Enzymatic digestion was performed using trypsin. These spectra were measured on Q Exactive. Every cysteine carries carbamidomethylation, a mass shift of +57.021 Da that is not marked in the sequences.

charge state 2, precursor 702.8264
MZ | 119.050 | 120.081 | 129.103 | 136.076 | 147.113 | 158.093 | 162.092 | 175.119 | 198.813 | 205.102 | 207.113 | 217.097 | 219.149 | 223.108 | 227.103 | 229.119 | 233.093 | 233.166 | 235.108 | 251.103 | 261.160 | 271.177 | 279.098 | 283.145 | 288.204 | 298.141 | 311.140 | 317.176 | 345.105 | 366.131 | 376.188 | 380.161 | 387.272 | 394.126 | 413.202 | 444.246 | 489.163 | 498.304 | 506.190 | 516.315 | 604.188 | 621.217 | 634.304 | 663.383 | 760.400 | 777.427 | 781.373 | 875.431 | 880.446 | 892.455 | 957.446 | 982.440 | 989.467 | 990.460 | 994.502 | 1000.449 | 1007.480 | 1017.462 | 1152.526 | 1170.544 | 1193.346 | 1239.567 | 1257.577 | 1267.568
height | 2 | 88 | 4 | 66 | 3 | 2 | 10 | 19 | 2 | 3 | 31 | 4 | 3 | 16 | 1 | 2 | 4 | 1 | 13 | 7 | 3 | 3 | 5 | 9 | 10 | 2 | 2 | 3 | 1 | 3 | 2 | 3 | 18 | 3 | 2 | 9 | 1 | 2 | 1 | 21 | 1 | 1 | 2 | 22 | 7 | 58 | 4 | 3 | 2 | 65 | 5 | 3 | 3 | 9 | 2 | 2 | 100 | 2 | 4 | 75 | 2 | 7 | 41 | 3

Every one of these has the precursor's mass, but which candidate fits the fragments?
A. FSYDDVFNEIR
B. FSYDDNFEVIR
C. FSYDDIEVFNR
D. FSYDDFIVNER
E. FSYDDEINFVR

Answer: B (FSYDDNFEVIR).

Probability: 0.99
Assigned peaks: 175.119 y1 | 288.204 y2 | 387.272 y3 | 516.315 y4 | 663.383 y5 | 777.427 y6 | 892.455 y7 | 1007.480 y8 | 1170.544 y9 | 1257.577 y10 | 235.108 b2 | 158.093 y1-NH3 | 271.177 y2-NH3 | 498.304 y4-H2O | 760.400 y6-NH3 | 875.431 y7-NH3 | 989.467 y8-H2O | 990.460 y8-NH3 | 1152.526 y9-H2O | 1239.567 y10-H2O | 217.097 b2-H2O | 380.161 b3-H2O | 207.113 a2 | 223.108 internal-SY-CO | 229.119 internal-EV | 233.093 internal-SY-H2O | 251.103 internal-SY | 279.098 internal-YD | 345.105 internal-DDN | 366.131 internal-SYD | 376.188 internal-FEV | 394.126 internal-YDD | 506.190 internal-DNFE | 120.081 immonium F | 136.076 immonium Y